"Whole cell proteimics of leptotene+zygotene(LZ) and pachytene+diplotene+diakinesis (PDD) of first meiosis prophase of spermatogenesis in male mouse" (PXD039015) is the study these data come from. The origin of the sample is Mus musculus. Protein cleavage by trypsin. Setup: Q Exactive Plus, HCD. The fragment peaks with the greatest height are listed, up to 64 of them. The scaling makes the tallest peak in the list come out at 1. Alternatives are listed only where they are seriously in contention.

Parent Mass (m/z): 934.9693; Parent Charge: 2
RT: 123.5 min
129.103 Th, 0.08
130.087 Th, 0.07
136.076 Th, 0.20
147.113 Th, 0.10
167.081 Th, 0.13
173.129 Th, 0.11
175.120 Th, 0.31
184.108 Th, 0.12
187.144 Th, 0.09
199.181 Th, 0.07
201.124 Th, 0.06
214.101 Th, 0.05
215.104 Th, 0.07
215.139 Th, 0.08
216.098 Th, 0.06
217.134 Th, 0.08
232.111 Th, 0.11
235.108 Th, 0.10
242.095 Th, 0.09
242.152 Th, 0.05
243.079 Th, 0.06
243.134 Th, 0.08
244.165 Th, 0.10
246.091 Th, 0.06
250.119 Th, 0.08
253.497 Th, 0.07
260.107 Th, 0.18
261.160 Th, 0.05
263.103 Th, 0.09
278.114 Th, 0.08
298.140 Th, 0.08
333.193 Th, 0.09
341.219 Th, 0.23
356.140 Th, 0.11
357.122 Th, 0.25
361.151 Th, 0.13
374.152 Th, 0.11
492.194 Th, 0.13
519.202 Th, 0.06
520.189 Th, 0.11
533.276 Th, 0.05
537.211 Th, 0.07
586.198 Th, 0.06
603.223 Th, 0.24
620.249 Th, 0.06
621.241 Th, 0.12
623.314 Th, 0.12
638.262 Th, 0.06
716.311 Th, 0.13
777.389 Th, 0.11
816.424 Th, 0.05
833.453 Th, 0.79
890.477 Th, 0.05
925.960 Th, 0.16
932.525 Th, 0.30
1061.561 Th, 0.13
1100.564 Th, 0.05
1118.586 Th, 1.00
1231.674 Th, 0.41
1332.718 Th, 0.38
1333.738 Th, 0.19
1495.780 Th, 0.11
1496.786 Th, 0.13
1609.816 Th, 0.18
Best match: QMNYTIGEVPISFVDR, 99%
Monoisotopic mass: 1867.9138 Da; Mass error: +5.5 ppm; Backbone bonds with an ion: 10 of 15; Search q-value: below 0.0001; From protein: Dolichol-phosphate mannosyltransferase subunit 1 (Dpm1, O70152); Position in protein: 219-234; Order not fixed by the main ion series: Q1-M2, P10-I11, S12-D15
Explained peaks:
y10	1118.586
y7	833.453
y11	1231.674
y12	1332.718
y1	175.120
y8	932.525
b3-NH3	357.122
imm. Y	136.076
y14	1609.816
b2	260.107
precursor-H2O^2+	925.960
y13 isotope	1496.786
y9	1061.561
b5-NH3	621.241
y5	623.314
y13	1495.780
b4-NH3	520.189
internal IS-CO	173.129
b3	374.152
b3-H2O	356.140
a2	232.111
internal SF	235.108
internal TI-CO	187.144
b2-H2O	242.095
internal TI	215.139
internal NY	278.114
internal NY-CO	250.119
internal VD	215.104
b4	537.211
b4-H2O	519.202
b5-H2O	620.249
b2-NH3	243.079
internal IS	201.124
internal MN	246.091
b5	638.262
y7-NH3	816.424
y10-H2O	1100.564